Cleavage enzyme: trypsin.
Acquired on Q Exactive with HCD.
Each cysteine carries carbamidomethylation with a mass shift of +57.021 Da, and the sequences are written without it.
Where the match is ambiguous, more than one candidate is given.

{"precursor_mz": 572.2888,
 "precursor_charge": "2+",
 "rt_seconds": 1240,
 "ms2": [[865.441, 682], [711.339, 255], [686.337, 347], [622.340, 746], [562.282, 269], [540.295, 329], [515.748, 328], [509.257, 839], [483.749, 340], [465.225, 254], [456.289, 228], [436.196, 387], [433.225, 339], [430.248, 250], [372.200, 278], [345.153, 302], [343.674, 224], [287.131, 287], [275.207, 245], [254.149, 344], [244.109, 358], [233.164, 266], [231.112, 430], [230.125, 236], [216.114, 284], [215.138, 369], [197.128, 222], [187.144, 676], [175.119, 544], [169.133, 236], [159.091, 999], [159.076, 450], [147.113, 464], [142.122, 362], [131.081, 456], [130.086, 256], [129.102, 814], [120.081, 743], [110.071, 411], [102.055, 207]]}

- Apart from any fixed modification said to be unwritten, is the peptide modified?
  Yes, the peptide carries oxidation on M8.

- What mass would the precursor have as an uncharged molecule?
  Computed: 1142.563 Da. Method: (m/z − 1.00728) × 2.

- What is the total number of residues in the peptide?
  9 amino acid residues.

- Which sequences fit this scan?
  LTGWLHNM[Oxidation]R, 99%

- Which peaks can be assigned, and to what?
  110.07 (imm. H), 159.09 (imm. W), 175.12 (y1), 187.14 (a2), 197.13 (b2-H2O), 215.14 (b2), 254.15 (b3-H2O), 287.13 (y4^2+), 343.67 (y5^2+), 345.15 (internal-TGW), 372.20 (y3-CH4SO), 433.23 (y7-CH4SO^2+), 436.20 (y3), 465.23 (y7^2+), 483.75 (y8-CH4SO^2+), 509.26 (y4-CH4SO), 515.75 (y8^2+), 622.34 (y5-CH4SO), 686.34 (y5), 865.44 (y7-CH4SO)